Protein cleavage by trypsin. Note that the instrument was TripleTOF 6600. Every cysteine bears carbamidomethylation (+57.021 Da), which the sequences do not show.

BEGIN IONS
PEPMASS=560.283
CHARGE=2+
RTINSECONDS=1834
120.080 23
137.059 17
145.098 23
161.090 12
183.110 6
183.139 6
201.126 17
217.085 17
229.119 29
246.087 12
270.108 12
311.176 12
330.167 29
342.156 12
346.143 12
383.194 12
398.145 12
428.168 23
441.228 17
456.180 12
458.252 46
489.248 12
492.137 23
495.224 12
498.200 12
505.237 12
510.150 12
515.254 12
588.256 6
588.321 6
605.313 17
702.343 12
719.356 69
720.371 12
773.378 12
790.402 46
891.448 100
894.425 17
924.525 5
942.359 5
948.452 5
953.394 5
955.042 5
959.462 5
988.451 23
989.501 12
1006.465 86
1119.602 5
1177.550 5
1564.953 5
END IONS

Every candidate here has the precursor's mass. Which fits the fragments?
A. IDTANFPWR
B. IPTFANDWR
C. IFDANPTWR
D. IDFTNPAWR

A, peptide IDTANFPWR. The b and y ions that match come to 9 for A, 1 for B, 1 for C and 3 for D.

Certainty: 0.99
Peaks accounted for:
891.45 → y7
1006.47 → y8
719.36 → y5
458.25 → y3
790.40 → y6
229.12 → b2
330.17 → b3
120.08 → imm(F)
988.45 → y8-H2O
201.13 → a2
217.09 → internal DT
441.23 → y3-NH3
605.31 → y4
383.19 → b4-H2O
495.22 → y8-NH3++
515.25 → b5
702.34 → y5-NH3
773.38 → y6-NH3